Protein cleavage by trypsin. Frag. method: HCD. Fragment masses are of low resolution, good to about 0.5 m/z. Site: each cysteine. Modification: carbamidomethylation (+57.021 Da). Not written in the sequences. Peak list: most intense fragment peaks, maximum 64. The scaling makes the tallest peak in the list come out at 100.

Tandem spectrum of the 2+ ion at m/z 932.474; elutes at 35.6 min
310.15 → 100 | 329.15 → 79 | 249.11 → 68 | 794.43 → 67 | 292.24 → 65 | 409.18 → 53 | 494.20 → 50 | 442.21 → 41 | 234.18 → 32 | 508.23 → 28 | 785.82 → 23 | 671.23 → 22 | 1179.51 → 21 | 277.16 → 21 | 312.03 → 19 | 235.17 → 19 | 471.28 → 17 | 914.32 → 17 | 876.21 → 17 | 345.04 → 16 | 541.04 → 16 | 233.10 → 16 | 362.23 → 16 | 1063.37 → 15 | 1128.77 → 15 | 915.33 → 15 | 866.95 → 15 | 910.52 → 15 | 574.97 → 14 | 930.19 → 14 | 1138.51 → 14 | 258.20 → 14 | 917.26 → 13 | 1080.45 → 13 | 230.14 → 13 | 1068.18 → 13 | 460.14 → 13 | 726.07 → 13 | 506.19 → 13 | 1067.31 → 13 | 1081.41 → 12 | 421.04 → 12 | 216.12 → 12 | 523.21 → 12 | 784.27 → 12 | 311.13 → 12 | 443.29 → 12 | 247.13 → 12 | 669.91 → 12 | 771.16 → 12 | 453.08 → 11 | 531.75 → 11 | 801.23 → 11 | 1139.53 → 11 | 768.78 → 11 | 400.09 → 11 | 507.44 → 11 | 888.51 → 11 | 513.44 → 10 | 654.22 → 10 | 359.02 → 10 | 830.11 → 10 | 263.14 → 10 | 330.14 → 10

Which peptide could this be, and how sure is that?
IYKTDDENTLYVVYK - 0.99

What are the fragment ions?
249.11 (a2); 277.16 (b2); 292.24 (y2-H2O); 310.15 (y2); 409.18 (y3); 506.19 (b4); 508.23 (y4); 794.43 (y13++); 1063.37 (b9-NH3); 1080.45 (b9)